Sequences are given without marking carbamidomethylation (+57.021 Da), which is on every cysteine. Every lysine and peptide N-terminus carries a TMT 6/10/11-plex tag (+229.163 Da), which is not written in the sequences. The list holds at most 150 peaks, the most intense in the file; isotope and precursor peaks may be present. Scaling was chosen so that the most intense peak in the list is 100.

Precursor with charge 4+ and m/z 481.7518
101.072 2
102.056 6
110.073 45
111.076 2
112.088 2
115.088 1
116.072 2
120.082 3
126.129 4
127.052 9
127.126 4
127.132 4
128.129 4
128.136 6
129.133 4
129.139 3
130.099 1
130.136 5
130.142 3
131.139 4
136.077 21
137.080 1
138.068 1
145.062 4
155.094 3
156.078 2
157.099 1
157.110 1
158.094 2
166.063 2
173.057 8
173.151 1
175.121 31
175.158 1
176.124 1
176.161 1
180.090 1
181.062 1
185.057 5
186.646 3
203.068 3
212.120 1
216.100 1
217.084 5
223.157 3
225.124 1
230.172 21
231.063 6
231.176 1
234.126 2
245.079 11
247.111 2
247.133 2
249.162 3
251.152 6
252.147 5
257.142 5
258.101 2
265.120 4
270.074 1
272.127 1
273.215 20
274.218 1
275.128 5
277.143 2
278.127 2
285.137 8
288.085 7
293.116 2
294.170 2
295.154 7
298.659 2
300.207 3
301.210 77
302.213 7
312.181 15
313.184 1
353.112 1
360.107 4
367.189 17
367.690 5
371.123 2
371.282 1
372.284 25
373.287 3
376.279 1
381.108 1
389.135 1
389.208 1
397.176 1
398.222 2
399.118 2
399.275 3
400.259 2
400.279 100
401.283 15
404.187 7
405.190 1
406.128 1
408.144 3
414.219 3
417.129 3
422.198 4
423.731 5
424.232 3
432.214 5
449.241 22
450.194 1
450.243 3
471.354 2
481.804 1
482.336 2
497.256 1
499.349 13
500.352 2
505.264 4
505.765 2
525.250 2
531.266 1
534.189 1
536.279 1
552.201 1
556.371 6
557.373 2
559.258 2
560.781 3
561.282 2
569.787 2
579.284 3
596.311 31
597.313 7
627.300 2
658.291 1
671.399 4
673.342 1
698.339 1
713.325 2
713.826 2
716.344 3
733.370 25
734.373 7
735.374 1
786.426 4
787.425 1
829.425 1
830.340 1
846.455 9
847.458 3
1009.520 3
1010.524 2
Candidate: AVVGDDEYLHFHHR - almost certain, 99%
Modified residues: only the fixed ones
Mass error: +9.9 ppm
Cleavages seen: 13 of 13
Protein: Galectin-7 (Lgals7, O54974)
Protein positions: 100-113
Order not fixed by the main ion series: none
Annotation: 400.279 is b2 | 301.210 is b1 | 110.073 is immonium H | 175.121 is y1 | 596.311 is y4 | 372.284 is a2 | 733.370 is y5 | 449.241 is y3 | 230.172 is whole tag | 136.077 is immonium Y | 273.215 is a1 | 367.189 is y5++ | 312.181 is y2 | 401.283 is b2 isotope | 499.349 is b3 | 245.079 is int. DE | 846.455 is y6 | 173.057 is int. GD | 285.137 is int. HF | 288.085 is int. GDD | 295.154 is y2-NH3 | 734.373 is y5 isotope | 302.213 is b1 isotope | 597.313 is y4 isotope | 128.136 is reporter | 231.063 is int. DD | 102.056 is immonium E | 556.371 is b4 | 251.152 is int. LH | 367.690 is y5++ isotope | 257.142 is int. HF-CO | 275.128 is int. HH | 423.731 is y6++ | 130.136 is reporter | 217.084 is int. DE-CO | 432.214 is y3-NH3 | 505.264 is y7++ | 129.133 is reporter | 671.399 is b5 | 127.126 is reporter | 131.139 is reporter | 126.129 is reporter | 128.129 is reporter | 265.120 is int. EY-CO | 360.107 is int. DDE | 127.132 is reporter | 145.062 is int. GD-CO | 786.426 is b6 | 422.198 is int. HFH | 450.243 is y3 isotope | 129.139 is reporter | 847.458 is y6 isotope | 120.082 is immonium F | 417.129 is int. GDDE | 579.284 is y4-NH3 | 373.287 is a2 isotope | 560.781 is y8-H2O++ | 414.219 is int. YLH | 716.344 is y5-NH3 | 408.144 is int. DEY | 203.068 is int. DD-CO | 1009.520 is y7 | 130.142 is reporter | 223.157 is int. LH-CO | 424.232 is y6++ isotope | 471.354 is a3 | 398.222 is int. LHF | 500.352 is b3 isotope | 158.094 is y1-NH3 | 627.300 is y9++ | 561.282 is y8-H2O++ isotope | 294.170 is y2-H2O | 505.765 is y7++ isotope | 713.325 is y11++ | 247.133 is int. HH-CO | 557.373 is b4 isotope | 293.116 is int. EY | 569.787 is y8++ | 111.076 is immonium H isotope | 112.088 is immonium R-NH3 | 298.659 is y4++ | 713.826 is y11++ isotope | 1010.524 is y7 isotope | 559.258 is int. HFHH | 274.218 is a1 isotope | 313.184 is y2 isotope | 272.127 is int. VGD | 231.176 is whole tag isotope | 157.110 is y1-H2O | 137.080 is immonium Y isotope | 829.425 is y6-NH3 | 176.124 is y1 isotope | 787.425 is b6 isotope | 157.099 is int. VG | 225.124 is y3++ | 735.374 is y5 2nd isotope

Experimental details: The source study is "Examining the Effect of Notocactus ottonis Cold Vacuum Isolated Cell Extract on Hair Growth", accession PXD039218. Sample conditions: organism: Mus musculus; material: skin; treatment: vehicle (propylene glycol, ethanol, water); time: 1 week; fraction: 4. Proteolysis was carried out with trypsin. The peptide ions were fragmented by HCD; the mass spectrometer was Q Exactive.